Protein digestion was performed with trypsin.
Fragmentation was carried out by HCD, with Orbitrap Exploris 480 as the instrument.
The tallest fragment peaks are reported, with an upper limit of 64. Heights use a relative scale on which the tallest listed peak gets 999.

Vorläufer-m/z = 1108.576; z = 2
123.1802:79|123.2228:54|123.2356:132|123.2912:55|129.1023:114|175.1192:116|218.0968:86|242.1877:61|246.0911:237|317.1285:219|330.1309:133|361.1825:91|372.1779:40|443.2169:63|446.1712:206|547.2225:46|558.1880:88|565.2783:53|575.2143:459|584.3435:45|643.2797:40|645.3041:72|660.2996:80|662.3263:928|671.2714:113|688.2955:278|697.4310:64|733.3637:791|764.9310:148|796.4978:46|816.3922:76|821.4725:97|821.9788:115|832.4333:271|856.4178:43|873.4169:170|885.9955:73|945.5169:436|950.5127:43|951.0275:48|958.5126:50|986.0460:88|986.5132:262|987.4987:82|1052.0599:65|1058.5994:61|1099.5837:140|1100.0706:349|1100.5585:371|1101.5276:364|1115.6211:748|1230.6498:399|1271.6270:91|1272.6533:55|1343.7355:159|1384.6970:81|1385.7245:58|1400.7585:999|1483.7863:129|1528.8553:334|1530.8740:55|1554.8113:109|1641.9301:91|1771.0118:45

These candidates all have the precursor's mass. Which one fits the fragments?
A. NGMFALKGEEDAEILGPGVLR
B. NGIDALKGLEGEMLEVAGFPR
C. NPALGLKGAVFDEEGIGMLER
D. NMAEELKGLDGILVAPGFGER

D fits best.

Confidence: high, 99%
Peak annotations: 175.12 -> y1; 361.18 -> y3; 565.28 -> y5; 662.33 -> y6; 733.36 -> y7; 832.43 -> y8; 945.52 -> y9; 1058.60 -> y10; 1115.62 -> y11; 1230.65 -> y12; 1343.74 -> y13; 1400.76 -> y14; 1528.86 -> y15; 764.93 -> y15++; 1641.93 -> y16; 821.47 -> y16++; 886.00 -> y17++; 950.51 -> y18++; 246.09 -> b2; 317.13 -> b3; 446.17 -> b4; 575.21 -> b5; 688.30 -> b6; 816.39 -> b7; 873.42 -> b8; 1101.53 -> b10; 1271.63 -> b12; 1483.79 -> b14; 1554.81 -> b15; 645.30 -> y6-NH3; 558.19 -> b5-NH3; 671.27 -> b6-NH3; 218.10 -> a2; 547.22 -> a5; 660.30 -> a6; 1100.07 -> prec-NH3++; 242.19 -> int(LK); 330.13 -> int(AEE); 372.18 -> int(EEL); 443.22 -> int(AEEL); 821.98 -> y16++ isotope